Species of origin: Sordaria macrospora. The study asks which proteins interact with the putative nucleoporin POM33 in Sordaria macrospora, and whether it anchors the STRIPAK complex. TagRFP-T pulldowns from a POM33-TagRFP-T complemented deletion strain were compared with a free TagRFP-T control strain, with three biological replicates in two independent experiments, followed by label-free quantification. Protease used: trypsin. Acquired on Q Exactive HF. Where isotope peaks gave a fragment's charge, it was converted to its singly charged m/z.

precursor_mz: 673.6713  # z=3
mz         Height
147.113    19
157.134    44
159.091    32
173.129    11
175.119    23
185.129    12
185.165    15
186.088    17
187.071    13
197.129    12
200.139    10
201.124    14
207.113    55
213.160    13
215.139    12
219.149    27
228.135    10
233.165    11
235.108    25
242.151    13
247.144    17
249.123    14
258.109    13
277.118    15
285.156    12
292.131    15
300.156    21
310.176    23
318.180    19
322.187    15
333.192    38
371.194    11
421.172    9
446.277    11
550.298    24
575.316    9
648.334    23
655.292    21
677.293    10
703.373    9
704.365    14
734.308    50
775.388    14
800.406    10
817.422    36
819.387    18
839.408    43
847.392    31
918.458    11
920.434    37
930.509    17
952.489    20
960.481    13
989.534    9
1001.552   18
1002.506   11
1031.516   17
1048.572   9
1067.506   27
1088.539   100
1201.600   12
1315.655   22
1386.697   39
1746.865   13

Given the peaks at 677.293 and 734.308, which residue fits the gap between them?
The interval measures 57.015 and matches glycine (G), residue mass 57.021.

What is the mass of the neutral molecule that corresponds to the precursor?
The neutral mass is 2017.992 Da, from (m/z − 1.00728) × 3.

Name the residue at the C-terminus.
Lysine [K].

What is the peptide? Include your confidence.
YAGELVANIGALIGHDDYK 0.90

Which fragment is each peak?
147.113	y1
207.113	a2
235.108	b2
242.151	int. IGA
258.109	int. AGE
285.156	int. VAN
292.131	b3
300.156	int. GEL
310.176	y2
371.194	int. AGEL
421.172	b4
677.293	y5
704.365	b7
734.308	y6
800.406	b8-H2O
847.392	y7
960.481	y8
1031.516	y9
1088.539	y10
1201.600	y11
1315.655	y12
1386.697	y13

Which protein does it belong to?
Importin N-terminal domain-containing protein (SMACR_03371, A0A8S8ZXC8), residues 476 to 494.